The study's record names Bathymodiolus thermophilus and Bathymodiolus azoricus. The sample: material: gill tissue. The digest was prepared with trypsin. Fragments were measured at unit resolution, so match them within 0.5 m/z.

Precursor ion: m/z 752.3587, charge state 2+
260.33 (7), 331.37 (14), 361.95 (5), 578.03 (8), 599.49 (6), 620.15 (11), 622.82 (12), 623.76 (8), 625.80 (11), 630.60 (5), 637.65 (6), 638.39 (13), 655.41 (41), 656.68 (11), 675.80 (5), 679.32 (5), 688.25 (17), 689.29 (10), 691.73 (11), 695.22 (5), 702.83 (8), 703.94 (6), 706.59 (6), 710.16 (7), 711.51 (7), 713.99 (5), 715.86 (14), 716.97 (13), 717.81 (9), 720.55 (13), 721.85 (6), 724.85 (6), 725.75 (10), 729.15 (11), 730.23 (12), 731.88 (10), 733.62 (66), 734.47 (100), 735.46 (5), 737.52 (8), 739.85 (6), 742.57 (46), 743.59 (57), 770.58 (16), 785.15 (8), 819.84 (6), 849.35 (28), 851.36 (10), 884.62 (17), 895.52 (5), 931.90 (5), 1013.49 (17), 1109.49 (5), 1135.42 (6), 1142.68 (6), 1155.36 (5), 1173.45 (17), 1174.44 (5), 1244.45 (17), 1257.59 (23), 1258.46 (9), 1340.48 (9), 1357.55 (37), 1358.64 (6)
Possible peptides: {"M[+15.9949]VDEENDPQVAIK": 0.90}
Mods: oxidation on M1
Chemical formula: C62H102N16O25S
Monoisotopic mass: 1502.6923 Da
Mass error: +7.0 ppm
Explained intensity: 52%
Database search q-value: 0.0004
Observed mass: 1502.703 Da
Order not shown by the fragments: M1-V2, P8-V10
Annotated peaks: y2 = 260.33; y3 = 331.37; y6 = 655.41; y7 = 770.58; y8 = 884.62; y9 = 1013.49; y10 = 1142.68; y11 = 1257.59; b3 = 361.95; b5 = 620.15; b6 = 734.47; b7 = 849.35; b10 = 1173.45; b11 = 1244.45; b12 = 1357.55; y6-NH3 = 638.39; b10-H2O = 1155.36; b12-NH3 = 1340.48; parent-H2O++ = 743.59; b6 isotope = 735.46; b10 isotope = 1174.44; y11 isotope = 1258.46; b12 isotope = 1358.64